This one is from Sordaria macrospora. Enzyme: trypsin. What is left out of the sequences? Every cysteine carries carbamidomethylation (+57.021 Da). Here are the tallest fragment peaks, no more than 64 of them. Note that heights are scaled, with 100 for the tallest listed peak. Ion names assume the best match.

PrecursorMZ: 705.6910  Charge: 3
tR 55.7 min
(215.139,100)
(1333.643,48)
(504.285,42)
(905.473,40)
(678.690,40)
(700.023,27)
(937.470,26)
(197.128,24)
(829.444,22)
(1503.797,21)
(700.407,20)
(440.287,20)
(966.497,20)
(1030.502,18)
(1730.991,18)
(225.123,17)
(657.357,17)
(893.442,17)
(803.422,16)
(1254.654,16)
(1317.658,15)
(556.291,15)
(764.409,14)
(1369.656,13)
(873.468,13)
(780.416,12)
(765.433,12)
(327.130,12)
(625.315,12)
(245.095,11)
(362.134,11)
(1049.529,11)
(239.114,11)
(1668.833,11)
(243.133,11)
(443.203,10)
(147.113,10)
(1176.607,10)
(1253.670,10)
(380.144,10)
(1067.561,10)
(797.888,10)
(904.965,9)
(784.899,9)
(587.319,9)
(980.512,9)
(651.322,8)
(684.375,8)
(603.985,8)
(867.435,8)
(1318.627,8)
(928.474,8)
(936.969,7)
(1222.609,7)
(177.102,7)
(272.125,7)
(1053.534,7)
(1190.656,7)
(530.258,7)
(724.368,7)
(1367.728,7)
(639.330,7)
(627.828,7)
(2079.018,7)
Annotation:
ion	m/z
a2	215.14
b12-18	1333.64
y4	504.29
parent-17^3	700.02
y7-64	829.44
y13-64	1503.80
y6-64	700.41
y4-64	440.29
y8	1030.50
b2-18	225.12
y7	893.44
y11	1317.66
y6	764.41
b7-18	780.42
internal M[+15.9949]P	245.10
internal TH	239.11
y14	1668.83
b2	243.13
internal GFTH	443.20
y1	147.11
b10-18	1067.56
y16-64^2	904.97
y5-64	587.32
b9-18	980.51
y5	651.32
b8-18	867.44
y16^2	936.97
b11	1222.61
y9-64	1053.53
b5-18	530.26
Sequence: EIGFTHISLSHELM[+15.9949]PM[+15.9949]IK (0.99)
Chemical formula: C94H151N23O28S2; Precursor error: -1.4 ppm; From protein: 5-oxoprolinase (SMACR_03136, A0A8S8ZXX1); Organism: Sordaria macrospora; Observed mass: 2114.051 Da